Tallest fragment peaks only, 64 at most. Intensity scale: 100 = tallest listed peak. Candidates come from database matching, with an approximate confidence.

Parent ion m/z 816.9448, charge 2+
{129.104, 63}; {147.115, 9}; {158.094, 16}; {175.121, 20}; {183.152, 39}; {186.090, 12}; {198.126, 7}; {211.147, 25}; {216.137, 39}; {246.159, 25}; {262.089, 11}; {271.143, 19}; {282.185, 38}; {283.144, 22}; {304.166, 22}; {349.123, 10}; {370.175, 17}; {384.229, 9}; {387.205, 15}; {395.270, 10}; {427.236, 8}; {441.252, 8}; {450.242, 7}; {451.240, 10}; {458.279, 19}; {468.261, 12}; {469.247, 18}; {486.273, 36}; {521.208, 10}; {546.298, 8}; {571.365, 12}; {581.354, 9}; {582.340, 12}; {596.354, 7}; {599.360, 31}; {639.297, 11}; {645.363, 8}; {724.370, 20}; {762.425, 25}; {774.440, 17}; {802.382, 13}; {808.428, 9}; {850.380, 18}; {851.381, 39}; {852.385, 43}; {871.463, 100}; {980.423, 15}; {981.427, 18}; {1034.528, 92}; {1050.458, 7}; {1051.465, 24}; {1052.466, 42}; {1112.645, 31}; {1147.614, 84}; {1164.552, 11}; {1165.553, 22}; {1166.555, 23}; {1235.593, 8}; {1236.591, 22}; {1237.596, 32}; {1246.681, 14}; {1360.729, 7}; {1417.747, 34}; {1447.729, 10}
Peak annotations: 175.12 is y1 +R | 304.17 is y2 +E | 546.30 is y4 +LE | 645.36 is y5 +V | 871.46 is y7 +PE | 1034.53 is y8 +Y | 1147.61 is y9 +I | 1246.68 is y10 +V | 1360.73 is y11 +N | 1417.75 is y12 +G | 216.14 is b2 +SK | 387.21 is b4 +GN | 486.27 is b5 +V | 599.36 is b6 +I | 762.43 is b7 +Y | 158.09 is y1-NH3 | 198.13 is b2-H2O | 370.18 is b4-NH3 | 468.26 is b5-H2O | 469.25 is b5-NH3 | 458.28 is a5 | 571.37 is a6 | 808.43 is parent-NH3^2+ | 271.14 is internal GNV | 384.23 is internal GNVI
Possible peptides:
#1 SKGNVIYPEVLEER (confidence 0.99)
Mods: none; Theoretical neutral mass: 1631.8519 Da; Mass error: +14.2 ppm; Explained intensity: 47%; Bonds covered: 10 of 13; Precursor neutral mass: 1631.875 Da; Residues whose order the peaks leave open: S1-K2, P8-E9, L11-E12

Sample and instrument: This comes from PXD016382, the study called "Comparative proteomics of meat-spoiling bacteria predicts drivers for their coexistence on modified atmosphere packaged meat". Conditions of this sample: material: bacterial cells; medium: meat simulation medium; time: exponential growth phase. The protease here was trypsin. Spectra from Q Exactive HF-X, fragmentation method HCD.